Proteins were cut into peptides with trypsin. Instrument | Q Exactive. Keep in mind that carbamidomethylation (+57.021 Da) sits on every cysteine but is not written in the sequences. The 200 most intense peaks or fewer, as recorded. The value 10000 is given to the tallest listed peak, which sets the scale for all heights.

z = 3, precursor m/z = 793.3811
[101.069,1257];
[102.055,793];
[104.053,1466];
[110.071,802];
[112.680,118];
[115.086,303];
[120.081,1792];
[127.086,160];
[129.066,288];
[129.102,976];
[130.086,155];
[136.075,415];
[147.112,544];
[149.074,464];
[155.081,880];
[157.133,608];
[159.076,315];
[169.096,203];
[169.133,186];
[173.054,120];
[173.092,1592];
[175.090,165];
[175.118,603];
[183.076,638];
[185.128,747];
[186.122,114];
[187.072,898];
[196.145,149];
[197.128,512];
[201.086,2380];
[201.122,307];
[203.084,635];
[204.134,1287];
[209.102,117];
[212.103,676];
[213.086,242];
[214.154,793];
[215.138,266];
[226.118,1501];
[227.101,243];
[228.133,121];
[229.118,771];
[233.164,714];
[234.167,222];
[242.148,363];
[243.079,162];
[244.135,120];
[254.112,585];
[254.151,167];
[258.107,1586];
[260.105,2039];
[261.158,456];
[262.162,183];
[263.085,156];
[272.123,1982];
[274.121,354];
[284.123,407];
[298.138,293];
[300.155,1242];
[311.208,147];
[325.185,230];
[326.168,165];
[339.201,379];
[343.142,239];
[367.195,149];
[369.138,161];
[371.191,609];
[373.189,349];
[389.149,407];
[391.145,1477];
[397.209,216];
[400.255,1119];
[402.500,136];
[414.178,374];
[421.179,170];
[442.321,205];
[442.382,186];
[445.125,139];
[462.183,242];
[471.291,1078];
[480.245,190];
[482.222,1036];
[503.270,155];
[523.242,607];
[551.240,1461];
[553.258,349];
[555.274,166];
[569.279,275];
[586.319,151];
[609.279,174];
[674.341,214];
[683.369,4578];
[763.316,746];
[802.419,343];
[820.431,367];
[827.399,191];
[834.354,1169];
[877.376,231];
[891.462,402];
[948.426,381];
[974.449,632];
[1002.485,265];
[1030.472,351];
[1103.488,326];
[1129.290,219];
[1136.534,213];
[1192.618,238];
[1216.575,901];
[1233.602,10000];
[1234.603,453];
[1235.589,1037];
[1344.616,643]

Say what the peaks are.
1233.602 = y12+, 683.369 = y7+, 201.086 = b2+, 260.105 = int MQ, 272.123 = b3+, 173.092 = a2+, 258.107 = int DAA, 391.145 = int MMQ, 104.053 = Imm-M, 551.240 = int PNMAH, 204.134 = y2+, 101.069 = Imm-Q, 300.155 = int ALD, 400.255 = y4+, 471.291 = y5+, 482.222 = b5-H2O+, 129.102 = y1-H2O+, 1216.575 = y12-NH3+, 187.072 = int DA, 110.071 = Imm-H, 102.055 = a1+, 214.154 = int QI-CO, 229.118 = int LD, 185.128 = int AL, 212.103 = int PN, 183.076 = b2-H2O+, 203.084 = int AM, 371.191 = int AALD, 157.133 = int AL-CO, 254.112 = b3-H2O+, 147.112 = y1+, 197.128 = int PV, 1234.603 = y12+ isotope, 284.123 = int PDA, 389.149 = int DAAM, 891.462 = y9+, 339.201 = int QIP, 414.178 = int PNMA, 820.431 = y8+, 242.148 = int QI, 274.121 = int AAM, 553.258 = b6-H2O+, 373.189 = int MQI, 802.419 = y8-H2O+, 159.076 = int DA-CO, 201.122 = int LD-CO, 213.086 = int PD, 462.183 = int AMMQ, 343.142 = int PNM, 325.185 = int IPN, 169.096 = int AP, 480.245 = int PDAPV, 169.133 = int PV-CO, 421.179 = int AHPD, 254.151 = int PVG, 175.090 = int AM-CO, 130.086 = y1-NH3+, 586.319 = y6+, 367.195 = b4-H2O+, 209.102 = int AH, 186.122 = y2-H2O+

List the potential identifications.
EAALDAAMMQIPNMAHPDAPVGK
Est. probability: 0.99
Could also be: none found

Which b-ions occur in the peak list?
b2 and b3.